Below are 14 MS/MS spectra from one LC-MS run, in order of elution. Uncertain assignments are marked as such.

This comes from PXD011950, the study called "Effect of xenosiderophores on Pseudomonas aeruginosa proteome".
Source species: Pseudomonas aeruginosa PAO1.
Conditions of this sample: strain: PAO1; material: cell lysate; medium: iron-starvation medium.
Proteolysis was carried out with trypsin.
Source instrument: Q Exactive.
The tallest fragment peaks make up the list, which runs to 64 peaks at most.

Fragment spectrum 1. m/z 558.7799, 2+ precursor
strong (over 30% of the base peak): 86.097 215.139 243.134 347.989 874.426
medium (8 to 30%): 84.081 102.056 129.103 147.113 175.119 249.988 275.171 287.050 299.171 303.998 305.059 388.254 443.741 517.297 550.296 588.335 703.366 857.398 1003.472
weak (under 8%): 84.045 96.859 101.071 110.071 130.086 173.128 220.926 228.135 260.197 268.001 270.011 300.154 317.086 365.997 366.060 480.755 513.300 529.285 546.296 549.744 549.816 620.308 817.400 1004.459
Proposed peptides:
#1 LEGNN[+0.9840]AELGAK (98%)
Share of listed intensity explained: 67%
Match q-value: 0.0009
Order not shown by the fragments: G9-A10
Peak labels:
84.045,immonium E-H2O
84.081,immonium K-NH3
86.097,immonium L/I
102.056,immonium E
129.103,y1-H2O
130.086,y1-NH3
147.113,y1
215.139,a2
243.134,b2
275.171,y3
300.154,b3
388.254,y4
517.297,y5
588.335,y6
703.366,y7
817.400,y8
857.398,y9-NH3
874.426,y9
1003.472,y10

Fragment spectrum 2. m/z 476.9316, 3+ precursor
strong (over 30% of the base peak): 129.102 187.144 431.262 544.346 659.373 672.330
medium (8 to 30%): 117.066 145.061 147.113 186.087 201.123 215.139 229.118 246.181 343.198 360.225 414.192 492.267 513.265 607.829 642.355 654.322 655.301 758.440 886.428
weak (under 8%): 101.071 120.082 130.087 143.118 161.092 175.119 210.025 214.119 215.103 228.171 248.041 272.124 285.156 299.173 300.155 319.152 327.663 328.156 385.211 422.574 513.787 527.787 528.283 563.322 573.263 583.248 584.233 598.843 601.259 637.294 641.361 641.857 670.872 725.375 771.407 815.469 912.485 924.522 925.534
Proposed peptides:
#1 SGSATVAKAEAHGLK as its M+2 isotope (25%)
#2 LNRDQREASLVK (15%)
Peak labels for the leading candidate:
117.066,a2
129.102,y1-H2O
130.087,y1-NH3
145.061,b2
147.113,y1
641.857,y13++
642.355,y13++ 13C
924.522,y9
925.534,y9 13C

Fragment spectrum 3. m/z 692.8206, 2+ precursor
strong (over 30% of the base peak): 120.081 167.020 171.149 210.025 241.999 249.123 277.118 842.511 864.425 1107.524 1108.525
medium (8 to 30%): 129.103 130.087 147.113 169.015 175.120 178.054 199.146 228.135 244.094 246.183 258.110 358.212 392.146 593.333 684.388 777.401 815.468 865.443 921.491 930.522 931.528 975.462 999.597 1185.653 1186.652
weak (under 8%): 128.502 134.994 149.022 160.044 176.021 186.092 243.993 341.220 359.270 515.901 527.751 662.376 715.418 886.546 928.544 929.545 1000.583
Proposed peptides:
#1 FEDQSDDSTLVK as its M+1 isotope (99%)
Share of listed intensity explained: 44%
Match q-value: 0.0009
Order not shown by the fragments: F1-E2, D7-T9
Peak labels:
120.081,immonium F
129.103,y1-H2O
130.087,y1-NH3
147.113,y1
246.183,y2
249.123,a2
277.118,b2
359.270,y3
392.146,b3
662.376,y6
777.401,y7
864.425,y8
975.462,y9-NH3
1107.524,y10
1108.525,y10 13C

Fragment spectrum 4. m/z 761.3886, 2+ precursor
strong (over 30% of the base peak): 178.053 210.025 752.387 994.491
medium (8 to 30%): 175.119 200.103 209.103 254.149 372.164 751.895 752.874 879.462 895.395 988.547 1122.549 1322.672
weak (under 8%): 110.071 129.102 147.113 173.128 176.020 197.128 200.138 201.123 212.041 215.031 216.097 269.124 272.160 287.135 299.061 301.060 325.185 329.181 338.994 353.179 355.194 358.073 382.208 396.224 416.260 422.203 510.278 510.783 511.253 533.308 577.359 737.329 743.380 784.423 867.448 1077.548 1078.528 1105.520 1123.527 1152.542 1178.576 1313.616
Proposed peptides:
#1 QASLQN[+0.9840]ATQYLQR (99%)
Share of listed intensity explained: 40%
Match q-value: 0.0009
Order not shown by the fragments: Q1-A2, A7-Y10, L11-Q12
Peak labels:
175.119,y1
200.103,b2
254.149,internal-ASL-H2O
269.124,b3-H2O
272.160,internal-ASL
287.135,b3
329.181,internal-SLQ
382.208,b4-H2O
416.260,y3
511.253,b5-NH3
752.387,parent-H2O++
752.874,parent-NH3++
879.462,y7
994.491,y8
1105.520,y9-NH3
1122.549,y9
1322.672,y11

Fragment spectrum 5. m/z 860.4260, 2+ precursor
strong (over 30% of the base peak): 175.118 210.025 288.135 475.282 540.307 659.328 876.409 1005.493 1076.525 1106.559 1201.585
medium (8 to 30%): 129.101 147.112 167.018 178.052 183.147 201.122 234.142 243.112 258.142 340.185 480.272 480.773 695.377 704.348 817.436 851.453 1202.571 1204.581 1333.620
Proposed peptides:
#1 GVMVEQAGMLNN[+0.9840]QLSK (90%)
#2 GVMVEQAGMLN[+0.9840]NQLSK (10%)
Share of listed intensity explained: 36%
Order not shown by the fragments: G1-M3, G8-M9, N11-N12, Q13-L14
Peak labels for the leading candidate:
129.101,a2
147.112,y1
234.142,y2
288.135,b3
475.282,y4
704.348,y6
817.436,y7
1005.493,y9
1076.525,y10
1204.581,y11
1333.620,y12

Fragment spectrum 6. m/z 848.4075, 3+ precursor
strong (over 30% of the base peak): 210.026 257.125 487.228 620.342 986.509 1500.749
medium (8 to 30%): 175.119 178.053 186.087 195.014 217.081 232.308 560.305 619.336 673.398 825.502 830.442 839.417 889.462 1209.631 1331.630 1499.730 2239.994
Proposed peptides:
#1 ANAMVLNNSQPASEEPSELNEGLK as its M+1 isotope (75%)
#2 ANAMVLNN[+0.9840]SQPASEEPSELNEGLK (5%)
#3 ANAMVLN[+0.9840]NSQPASEEPSELNEGLK (5%)
Peak labels for the leading candidate:
186.087,b2
217.081,internal-SE
257.125,b3
487.228,b5
560.305,y5
673.398,y6
889.462,y8
986.509,y9
1331.630,y12
1499.730,y14

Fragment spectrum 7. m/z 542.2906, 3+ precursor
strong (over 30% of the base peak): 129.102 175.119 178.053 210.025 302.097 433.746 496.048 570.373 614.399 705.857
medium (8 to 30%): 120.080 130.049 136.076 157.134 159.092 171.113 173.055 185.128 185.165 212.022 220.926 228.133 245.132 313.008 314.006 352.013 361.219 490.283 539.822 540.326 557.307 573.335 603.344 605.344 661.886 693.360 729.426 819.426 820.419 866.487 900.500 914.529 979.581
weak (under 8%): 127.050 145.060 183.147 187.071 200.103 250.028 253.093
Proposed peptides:
#1 DGELMVIHDPTLKR as its M+1 isotope (99%)
Share of listed intensity explained: 34%
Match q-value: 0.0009
Order not shown by the fragments: D1-G2, P10-K13
Peak labels:
145.060,a2
173.055,b2
175.119,y1
302.097,b3
433.746,y7++
490.283,y8++
539.822,y9++
540.326,y9++ 13C
605.344,y10++
614.399,y5
661.886,y11++
729.426,y6
866.487,y7
979.581,y8

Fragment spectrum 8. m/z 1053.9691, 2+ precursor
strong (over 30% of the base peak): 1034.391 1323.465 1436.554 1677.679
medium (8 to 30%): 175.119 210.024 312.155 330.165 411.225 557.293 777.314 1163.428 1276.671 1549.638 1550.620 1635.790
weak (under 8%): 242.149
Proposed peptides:
#1 ESLVQILC[+57.0215]EPC[+57.0215]PC[+57.0215]C[+57.0215]QGR as its M+1 isotope (99%)
Share of listed intensity explained: 85%
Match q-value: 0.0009
Order not shown by the fragments: E1-L3, P10-C11, P12-G16
Peak labels:
175.119,y1
242.149,internal-QI
312.155,b3-H2O
330.165,b3
411.225,b4-H2O
557.293,b5
777.314,y6
1034.391,y8
1163.428,y9
1323.465,y10
1436.554,y11
1549.638,y12
1677.679,y13

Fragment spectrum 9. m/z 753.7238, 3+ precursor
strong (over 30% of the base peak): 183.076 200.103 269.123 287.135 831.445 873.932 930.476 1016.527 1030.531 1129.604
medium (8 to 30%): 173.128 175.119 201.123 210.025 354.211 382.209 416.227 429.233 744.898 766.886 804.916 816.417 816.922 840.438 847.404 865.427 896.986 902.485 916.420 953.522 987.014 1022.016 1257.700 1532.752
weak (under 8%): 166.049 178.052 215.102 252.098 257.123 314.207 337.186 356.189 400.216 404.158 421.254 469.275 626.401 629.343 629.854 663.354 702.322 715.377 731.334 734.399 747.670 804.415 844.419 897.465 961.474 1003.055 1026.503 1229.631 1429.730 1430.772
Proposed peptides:
#1 AQSLIDVCGDKLNAPAQNFVR (99%)
Share of listed intensity explained: 77%
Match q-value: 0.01
Order not shown by the fragments: A1-Q2, G9-D10, Q17-N18, F19-V20
Peak labels:
173.128,internal-SL-CO
175.119,y1
183.076,b2-NH3
200.103,b2
201.123,internal-SL
215.102,internal-DV
269.123,b3-H2O
287.135,b3
314.207,internal-SLI
382.209,b4-H2O
400.216,b4
404.158,internal-CGDK
416.227,y7++
421.254,y3
429.233,internal-SLID
663.354,y5
715.377,y13++
734.399,y6
766.886,y14++
816.417,y15++
816.922,y15++ 13C
831.445,y7
865.427,y16-NH3++
873.932,y16++
902.485,y8
930.476,y17++
987.014,y18++
1016.527,y9
1022.016,y19-NH3++
1030.531,y19++
1129.604,y10
1257.700,y11
1429.730,y13
1532.752,y14

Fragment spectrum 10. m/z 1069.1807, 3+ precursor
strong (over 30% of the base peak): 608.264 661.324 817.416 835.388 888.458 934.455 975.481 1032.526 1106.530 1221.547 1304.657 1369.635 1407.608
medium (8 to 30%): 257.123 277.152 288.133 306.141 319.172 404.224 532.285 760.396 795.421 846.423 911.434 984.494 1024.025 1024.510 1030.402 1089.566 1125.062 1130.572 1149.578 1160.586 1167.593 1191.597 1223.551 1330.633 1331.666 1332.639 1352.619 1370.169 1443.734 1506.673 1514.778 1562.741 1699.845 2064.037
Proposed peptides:
#1 MSQIVVHN[+0.9840]GTVYLAGQVGEDMSAGVEQQTR (90%)
Share of listed intensity explained: 51%
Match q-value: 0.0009
Order not shown by the fragments: M1-H7, N8-V11, G15-Q16, G18-E19, Q28-R30
Peak labels:
257.123,internal-QQ
277.152,internal-YL
404.224,y3
532.285,y4
661.324,y5
760.396,y6
795.421,b7
817.416,y7
888.458,y8
975.481,y9
984.494,b19-NH3++
1106.530,y10
1149.578,b11-H2O
1167.593,b11
1221.547,y11
1223.551,b24++
1330.633,b12
1407.608,y13
1443.734,b13
1506.673,y14
1514.778,b14
1699.845,b16

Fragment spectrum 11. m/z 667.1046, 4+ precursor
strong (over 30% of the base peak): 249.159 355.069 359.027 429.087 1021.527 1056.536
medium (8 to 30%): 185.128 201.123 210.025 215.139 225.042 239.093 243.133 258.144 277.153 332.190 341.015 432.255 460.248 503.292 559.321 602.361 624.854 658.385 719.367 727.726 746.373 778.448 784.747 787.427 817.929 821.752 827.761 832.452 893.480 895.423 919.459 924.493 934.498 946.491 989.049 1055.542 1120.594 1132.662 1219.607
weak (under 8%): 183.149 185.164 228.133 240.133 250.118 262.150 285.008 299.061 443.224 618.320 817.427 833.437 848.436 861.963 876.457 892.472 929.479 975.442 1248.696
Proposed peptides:
#1 AIEGN[+0.9840]GFKTLAEGQKVSFEVVQGQK (85%)
Share of listed intensity explained: 29%
Order not shown by the fragments: A1-I2, G4-K8, A11-Q14, G23-K25
Peak labels:
185.128,b2
258.144,y2-NH3
332.190,y3
443.224,y4-NH3
460.248,y4
559.321,y5
624.854,y11++
658.385,y6
784.747,y22+++
787.427,y7
817.427,y15++
817.929,y15++ 13C
827.761,y23+++
919.459,b9
924.493,y17++
934.498,y8
1021.527,y9
1120.594,y10
1248.696,y11

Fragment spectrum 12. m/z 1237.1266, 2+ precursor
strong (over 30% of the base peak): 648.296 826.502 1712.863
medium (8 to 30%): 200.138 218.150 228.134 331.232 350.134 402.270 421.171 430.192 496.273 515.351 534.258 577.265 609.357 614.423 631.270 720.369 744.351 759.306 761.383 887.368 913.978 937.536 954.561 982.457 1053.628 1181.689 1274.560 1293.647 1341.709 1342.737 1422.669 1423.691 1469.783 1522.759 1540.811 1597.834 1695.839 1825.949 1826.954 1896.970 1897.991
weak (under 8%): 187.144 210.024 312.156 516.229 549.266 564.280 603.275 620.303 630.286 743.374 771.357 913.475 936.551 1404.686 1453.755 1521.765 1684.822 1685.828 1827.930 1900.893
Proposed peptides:
#1 NLSDFAIN[+0.9840]GAQC[+57.0215]QVQPDVLALAK (99%)
Share of listed intensity explained: 75%
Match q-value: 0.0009
Order not shown by the fragments: N1-L2, S3-D4, P16-D17, A22-K23
Peak labels:
200.138,a2
218.150,y2
228.134,b2
312.156,internal-PDV
331.232,y3
350.134,internal-SDF
402.270,y4
421.171,internal-SDFA
430.192,b4
496.273,internal-PDVLA
515.351,y5
549.266,a5
577.265,b5
609.357,internal-PDVLAL
614.423,y6
620.303,a6
630.286,b6-H2O
631.270,b6-NH3
648.296,b6
743.374,b7-H2O
744.351,b7-NH3
761.383,b7
826.502,y8
913.475,y17++
913.978,y17++ 13C
936.551,y9-H2O
937.536,y9-NH3
954.561,y9
1053.628,y10
1181.689,y11
1341.709,y12
1469.783,y13
1540.811,y14
1597.834,y15
1695.839,y16-NH3
1712.863,y16
1825.949,y17
1826.954,y17 13C
1896.970,y18

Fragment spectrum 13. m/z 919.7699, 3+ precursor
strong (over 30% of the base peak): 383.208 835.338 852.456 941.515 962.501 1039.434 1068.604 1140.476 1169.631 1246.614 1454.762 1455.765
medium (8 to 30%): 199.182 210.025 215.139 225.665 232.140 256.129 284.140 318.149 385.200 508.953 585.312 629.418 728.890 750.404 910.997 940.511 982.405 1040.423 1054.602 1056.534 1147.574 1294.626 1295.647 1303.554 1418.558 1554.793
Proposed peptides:
#1 LLRDN[+0.9840]GISAVEVADYTGFPEMMDGR (80%)
Peak labels:
199.182,a2
232.140,y2
585.312,b11++
835.338,y7
852.456,b8-H2O
941.515,b9
982.405,y8
1039.434,y9
1140.476,y10
1169.631,b11
1303.554,y11
1418.558,y12
1454.762,b14

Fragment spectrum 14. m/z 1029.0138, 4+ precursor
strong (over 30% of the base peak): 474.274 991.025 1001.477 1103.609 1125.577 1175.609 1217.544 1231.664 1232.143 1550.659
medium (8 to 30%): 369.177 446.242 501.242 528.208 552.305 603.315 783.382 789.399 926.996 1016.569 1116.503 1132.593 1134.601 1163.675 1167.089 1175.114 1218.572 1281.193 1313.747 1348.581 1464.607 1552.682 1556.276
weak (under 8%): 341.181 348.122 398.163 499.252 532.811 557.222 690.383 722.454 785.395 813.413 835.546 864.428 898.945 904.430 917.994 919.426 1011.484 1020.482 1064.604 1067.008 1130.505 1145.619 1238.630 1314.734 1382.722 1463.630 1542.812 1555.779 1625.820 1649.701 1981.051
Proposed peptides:
#1 IGAGPVKVINDVSEMDKVQPGDVLVSDMTDPDWEPVMK as its M+2 isotope (99%)
Share of listed intensity explained: 70%
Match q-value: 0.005
Order not shown by the fragments: I1-V8, N10-D11, S13-E14, M15-D16, K17-V18, P20-D22, P35-K38
Peak labels:
348.122,internal-SEM
369.177,internal-PGDV
474.274,y4
501.242,y8++
528.208,internal-PDWE
532.811,b11++
603.315,y5
690.383,b14++
722.454,b8
789.399,y6
813.413,b16++
835.546,b9
904.430,y7
917.994,b18-H2O++
926.996,b18++
991.025,b19++
1001.477,y8
1064.604,b11
1116.503,y9
1125.577,b22++
1130.505,y30+++
1163.675,b12
1175.114,b23++
1175.609,b23++ 13C
1217.544,y10
1231.664,b24++
1281.193,b25++
1348.581,y11
1463.630,y12
1550.659,y13
1555.779,b30++
1556.276,b30++ 13C
1625.820,b16
1649.701,y14
1981.051,b19